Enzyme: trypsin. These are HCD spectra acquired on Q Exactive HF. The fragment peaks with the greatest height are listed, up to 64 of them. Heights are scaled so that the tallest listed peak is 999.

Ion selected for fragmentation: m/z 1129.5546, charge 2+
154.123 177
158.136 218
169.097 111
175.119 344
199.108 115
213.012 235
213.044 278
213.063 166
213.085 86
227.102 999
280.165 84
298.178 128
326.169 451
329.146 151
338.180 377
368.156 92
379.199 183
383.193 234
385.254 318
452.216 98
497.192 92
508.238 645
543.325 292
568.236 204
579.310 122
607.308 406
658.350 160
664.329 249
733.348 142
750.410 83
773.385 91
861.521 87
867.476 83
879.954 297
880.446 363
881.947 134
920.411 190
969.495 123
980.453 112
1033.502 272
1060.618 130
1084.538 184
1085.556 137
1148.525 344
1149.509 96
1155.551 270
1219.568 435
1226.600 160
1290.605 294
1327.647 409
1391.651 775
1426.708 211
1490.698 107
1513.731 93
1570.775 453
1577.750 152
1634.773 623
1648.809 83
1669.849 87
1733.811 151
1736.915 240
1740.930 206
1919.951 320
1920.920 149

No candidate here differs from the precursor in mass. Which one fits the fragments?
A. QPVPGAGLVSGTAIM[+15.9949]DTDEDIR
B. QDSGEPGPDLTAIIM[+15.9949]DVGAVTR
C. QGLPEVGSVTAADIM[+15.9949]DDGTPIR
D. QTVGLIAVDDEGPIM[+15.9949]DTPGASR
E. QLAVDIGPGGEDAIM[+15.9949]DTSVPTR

Answer: C, QGLPEVGSVTAADIM[+15.9949]DDGTPIR.

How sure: 99%
Fragment ions: y1 +R = 175.119; y3 +PI = 385.254; y5 +GT = 543.325; y6 +D = 658.350; y7 +D = 773.385; y8 +M[+15.9949] = 920.411; y9 +I = 1033.502; y10 +D = 1148.525; y11 +A = 1219.568; y12 +A = 1290.605; y13 +T = 1391.651; y14 +V = 1490.698; y15 +S = 1577.750; y16 +G = 1634.773; y17 +V = 1733.811; y19²⁺ +PE = 980.453; y9-CH4SO = 969.495; y12-CH4SO = 1226.600; y13-CH4SO = 1327.647; y14-CH4SO = 1426.708; y16-CH4SO = 1570.775; y17-CH4SO = 1669.849; b4-NH3 = 379.199; b5-NH3 = 508.238; b6-NH3 = 607.308; b7-NH3 = 664.329; internal TP = 199.108; internal PE = 227.102; internal PEV = 326.169; internal PEVG = 383.193